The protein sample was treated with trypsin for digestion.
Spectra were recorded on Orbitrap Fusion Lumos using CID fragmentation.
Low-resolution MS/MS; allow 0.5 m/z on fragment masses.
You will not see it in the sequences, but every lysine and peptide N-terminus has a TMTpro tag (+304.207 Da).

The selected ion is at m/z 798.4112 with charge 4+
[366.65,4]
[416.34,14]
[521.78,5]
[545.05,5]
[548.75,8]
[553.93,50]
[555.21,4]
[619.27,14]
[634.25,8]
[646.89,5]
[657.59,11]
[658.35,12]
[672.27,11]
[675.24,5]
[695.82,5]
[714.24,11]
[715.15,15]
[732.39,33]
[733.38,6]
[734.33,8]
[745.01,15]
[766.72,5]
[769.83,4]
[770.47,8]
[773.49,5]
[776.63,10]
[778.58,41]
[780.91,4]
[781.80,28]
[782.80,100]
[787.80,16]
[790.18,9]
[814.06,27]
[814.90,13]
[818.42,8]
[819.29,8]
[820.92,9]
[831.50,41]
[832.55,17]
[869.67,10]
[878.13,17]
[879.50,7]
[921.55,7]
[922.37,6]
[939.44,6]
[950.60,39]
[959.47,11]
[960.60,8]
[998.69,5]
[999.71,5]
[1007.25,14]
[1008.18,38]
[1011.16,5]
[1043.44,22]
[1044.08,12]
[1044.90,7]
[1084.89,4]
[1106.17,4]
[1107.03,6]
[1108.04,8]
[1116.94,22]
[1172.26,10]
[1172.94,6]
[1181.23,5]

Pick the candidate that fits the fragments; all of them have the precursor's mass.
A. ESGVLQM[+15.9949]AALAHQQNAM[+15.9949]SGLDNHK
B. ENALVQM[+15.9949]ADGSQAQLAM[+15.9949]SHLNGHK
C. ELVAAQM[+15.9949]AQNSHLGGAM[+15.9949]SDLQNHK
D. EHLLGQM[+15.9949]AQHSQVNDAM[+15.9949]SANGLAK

Option B.

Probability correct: 99%
Peaks accounted for:
b12^2	782.80
b7^2	553.93
b5	831.50
y11^2	778.58
b4	732.39
y12^2	814.06
y17^2	1043.44
y18^2	1116.94
b5 iso1	832.55
y13^2	878.13
y18^3	745.01
b3	619.27
b5^2	416.34
b4-H2O or y10^2	714.24
b6	959.47
y16^3	672.27
b6 iso1	960.60
b13^2	818.42
y7^2	548.75
y14^2	921.55
b4 iso1	733.38